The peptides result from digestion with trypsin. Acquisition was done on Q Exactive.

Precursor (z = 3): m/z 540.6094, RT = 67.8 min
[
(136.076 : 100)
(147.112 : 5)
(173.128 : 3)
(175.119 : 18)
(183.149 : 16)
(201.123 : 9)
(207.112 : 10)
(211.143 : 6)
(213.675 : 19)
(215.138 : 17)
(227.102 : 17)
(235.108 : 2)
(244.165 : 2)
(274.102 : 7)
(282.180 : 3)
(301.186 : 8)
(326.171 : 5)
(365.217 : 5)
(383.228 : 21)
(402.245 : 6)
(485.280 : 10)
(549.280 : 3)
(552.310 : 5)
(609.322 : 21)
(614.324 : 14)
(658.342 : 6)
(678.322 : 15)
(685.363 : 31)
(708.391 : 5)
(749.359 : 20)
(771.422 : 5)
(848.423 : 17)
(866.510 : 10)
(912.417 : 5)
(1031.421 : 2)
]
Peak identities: 175.119 -> y1+ +R; 402.245 -> y3+ +LN; 549.280 -> y4+ +M[+15.9949]; 678.322 -> y5+ +E; 749.359 -> y6+ +A; 912.417 -> y7+ +Y; 211.143 -> b2+ +PI; 282.180 -> b3+ +A; 383.228 -> b4+ +T; 609.322 -> b6+ +PE; 708.391 -> b7+ +V; 485.280 -> y4-CH4SO+; 614.324 -> y5-CH4SO+; 685.363 -> y6-CH4SO+; 848.423 -> y7-CH4SO+; 365.217 -> b4-H2O+; 183.149 -> a2+; 207.112 -> YA-CO internal; 227.102 -> PE internal; 235.108 -> YA internal; 326.171 -> PEV internal; 136.076 -> immonium Y
Match: PIATPEVYAEM[+15.9949]LNR (99%)
Theoretical neutral mass: 1618.8025 Da
Mass error: +2.4 ppm
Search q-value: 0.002